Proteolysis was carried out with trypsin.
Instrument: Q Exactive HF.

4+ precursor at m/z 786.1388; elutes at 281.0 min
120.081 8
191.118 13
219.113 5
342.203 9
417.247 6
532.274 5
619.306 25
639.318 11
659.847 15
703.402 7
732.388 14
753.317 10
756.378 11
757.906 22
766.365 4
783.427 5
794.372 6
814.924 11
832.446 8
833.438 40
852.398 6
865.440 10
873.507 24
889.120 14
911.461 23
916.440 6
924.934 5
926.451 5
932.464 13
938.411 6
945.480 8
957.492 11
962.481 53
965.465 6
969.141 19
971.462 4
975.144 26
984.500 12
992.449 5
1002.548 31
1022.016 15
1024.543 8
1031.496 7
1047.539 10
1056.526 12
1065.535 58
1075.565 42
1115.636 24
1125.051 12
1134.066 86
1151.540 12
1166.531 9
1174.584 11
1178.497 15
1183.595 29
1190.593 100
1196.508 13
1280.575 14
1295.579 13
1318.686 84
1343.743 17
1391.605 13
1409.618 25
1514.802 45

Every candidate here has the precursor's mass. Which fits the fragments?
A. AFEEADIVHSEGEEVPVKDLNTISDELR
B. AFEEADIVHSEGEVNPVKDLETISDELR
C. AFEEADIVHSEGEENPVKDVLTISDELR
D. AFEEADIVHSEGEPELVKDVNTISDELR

B (AFEEADIVHSEGEVNPVKDLETISDELR). Matching b and y ions: 15 for A, 23 for B, 15 for C and 15 for D.

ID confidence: 99%
Identified fragments: y(3) (417.247); y(4) (532.274); y(5) (619.306); y(6) (732.388); y(7) (833.438); y(8) (962.481); y(9) (1075.565); y(10) (1190.593); y(11) (1318.686); y(11)++ (659.847); y(13) (1514.802); y(13)++ (757.906); y(14)++ (814.924); y(17)++ (957.492); y(18)++ (1022.016); y(19)++ (1065.535); y(20)++ (1134.066); y(20)+++ (756.378); y(21)++ (1183.595); y(23)+++ (865.440); y(24)+++ (889.120); y(26)+++ (975.144); b(2) (219.113); y(19)-H2O++ (1056.526); y(20)-H2O++ (1125.051); y(21)-H2O++ (1174.584); a(2) (191.118); Imm-F (120.081)
Likely also present: LLDLLEGLTGTSLPK [z=2] - b(3) (342.203); y(7) (703.402); y(9) (873.507); y(10) (1002.548); y(11) (1115.636); y(13) (1343.743)